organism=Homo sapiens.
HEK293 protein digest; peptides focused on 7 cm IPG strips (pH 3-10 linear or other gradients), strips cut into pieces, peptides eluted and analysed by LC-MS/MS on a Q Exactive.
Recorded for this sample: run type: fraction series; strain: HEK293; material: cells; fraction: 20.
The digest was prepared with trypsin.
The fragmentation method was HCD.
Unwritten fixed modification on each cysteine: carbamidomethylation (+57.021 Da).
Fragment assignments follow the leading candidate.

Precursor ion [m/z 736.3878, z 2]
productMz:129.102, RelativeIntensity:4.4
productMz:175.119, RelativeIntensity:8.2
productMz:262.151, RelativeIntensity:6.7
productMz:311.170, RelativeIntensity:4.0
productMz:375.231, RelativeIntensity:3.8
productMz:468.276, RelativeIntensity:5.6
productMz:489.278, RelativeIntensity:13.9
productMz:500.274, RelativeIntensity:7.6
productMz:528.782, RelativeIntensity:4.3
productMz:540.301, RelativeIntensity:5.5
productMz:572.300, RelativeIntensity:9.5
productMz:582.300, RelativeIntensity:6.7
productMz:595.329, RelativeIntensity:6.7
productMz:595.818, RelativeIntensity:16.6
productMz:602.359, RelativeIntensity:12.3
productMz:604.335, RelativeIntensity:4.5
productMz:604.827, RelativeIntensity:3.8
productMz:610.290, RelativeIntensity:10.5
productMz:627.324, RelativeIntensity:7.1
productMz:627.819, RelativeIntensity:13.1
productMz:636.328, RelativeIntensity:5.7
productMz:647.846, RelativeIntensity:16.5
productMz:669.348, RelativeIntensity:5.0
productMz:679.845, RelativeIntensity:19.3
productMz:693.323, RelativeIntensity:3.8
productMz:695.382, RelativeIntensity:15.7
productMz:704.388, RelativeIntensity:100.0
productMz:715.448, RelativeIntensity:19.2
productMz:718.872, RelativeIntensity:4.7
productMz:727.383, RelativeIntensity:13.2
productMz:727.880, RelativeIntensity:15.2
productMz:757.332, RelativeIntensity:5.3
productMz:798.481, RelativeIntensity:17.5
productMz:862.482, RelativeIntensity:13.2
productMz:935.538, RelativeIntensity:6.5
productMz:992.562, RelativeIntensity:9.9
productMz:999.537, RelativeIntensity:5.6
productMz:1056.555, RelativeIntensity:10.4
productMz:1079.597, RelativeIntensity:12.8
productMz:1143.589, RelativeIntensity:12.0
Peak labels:
175.12  y1
262.15  y2
375.23  y3
489.28  y4
602.36  y5
715.45  y6
862.48  y7
999.54  y8
500.27  y8^2+
1056.56  y9
528.78  y9^2+
1143.59  y10
572.30  y10^2+
636.33  y11^2+
679.85  y12^2+
610.29  b6
757.33  b7
798.48  y7-CH4SO
935.54  y8-CH4SO
468.28  y8-CH4SO^2+
992.56  y9-CH4SO
1079.60  y10-CH4SO
540.30  y10-CH4SO^2+
627.32  y11-H2O^2+
627.82  y11-NH3^2+
647.85  y12-CH4SO^2+
311.17  b3-H2O
582.30  a6
704.39  precursor-CH4SO^2+
727.38  precursor-H2O^2+
727.88  precursor-NH3^2+
Proposed peptide: LSQSGHM[+15.9949]LLNLSR (confidence 0.99)
Mods: oxidation on M7
Formula: C61H106N20O20S
Monoisotopic mass: 1470.7613 Da
Mass error: -0.2 ppm
Cleavages seen: 12 of 12
Order taken from the database: none